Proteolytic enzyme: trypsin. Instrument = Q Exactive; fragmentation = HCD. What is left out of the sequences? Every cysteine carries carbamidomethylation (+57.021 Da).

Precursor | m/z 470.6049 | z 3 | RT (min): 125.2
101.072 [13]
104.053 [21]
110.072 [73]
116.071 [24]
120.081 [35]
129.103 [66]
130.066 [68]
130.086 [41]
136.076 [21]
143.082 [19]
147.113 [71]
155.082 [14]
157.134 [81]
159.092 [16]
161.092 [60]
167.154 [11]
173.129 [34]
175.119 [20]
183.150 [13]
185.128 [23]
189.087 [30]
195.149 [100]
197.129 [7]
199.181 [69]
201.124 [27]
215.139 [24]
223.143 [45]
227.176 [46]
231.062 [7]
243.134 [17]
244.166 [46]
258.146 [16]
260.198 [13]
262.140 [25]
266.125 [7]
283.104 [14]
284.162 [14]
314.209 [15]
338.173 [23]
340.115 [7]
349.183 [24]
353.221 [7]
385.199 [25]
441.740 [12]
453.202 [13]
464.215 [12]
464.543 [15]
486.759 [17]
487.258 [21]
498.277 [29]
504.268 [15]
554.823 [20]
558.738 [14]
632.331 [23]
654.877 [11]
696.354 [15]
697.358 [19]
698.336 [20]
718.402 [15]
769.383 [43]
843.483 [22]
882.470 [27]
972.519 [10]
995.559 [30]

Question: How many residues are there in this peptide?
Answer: Length: 12 residues.

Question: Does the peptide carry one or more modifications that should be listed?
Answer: No modification to report.

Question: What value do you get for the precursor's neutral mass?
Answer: Take the m/z, subtract 1.00728, multiply what remains by 3, and you get 1408.793 Da.

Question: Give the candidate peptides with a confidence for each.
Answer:
#1 TSLILLHQLEDK (90%)
#2 TSLIILHQLEDK (10%)
Leucine and isoleucine cannot be told apart here.

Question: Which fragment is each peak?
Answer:
ion	m/z
immonium Q	101.072
immonium H	110.072
y1-H2O+	129.103
y1-NH3+	130.086
y1+	147.113
a2+	161.092
b2+	189.087
y2+	262.140
b3-H2O+	284.162
int SLI	314.209
y6++	385.199
y7++	441.740
y8++	498.277
y4+	504.268
y9++	554.823
y5+	632.331
y11++	654.877
y6+	769.383
y7+	882.470
y8+	995.559

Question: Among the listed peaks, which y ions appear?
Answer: y1, y2, y4, y5, y6, y7, y8, y9 and y11.

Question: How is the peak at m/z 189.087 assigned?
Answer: For m/z 189.087, the assignment is b2+: the first 2 residues (TS), charge 1+.

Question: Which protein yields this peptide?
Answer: Nuclear pore complex protein Nup133 (nup133, F1QNV4, Danio rerio), residues 571 to 582 (other genes whose proteins hold it: 19).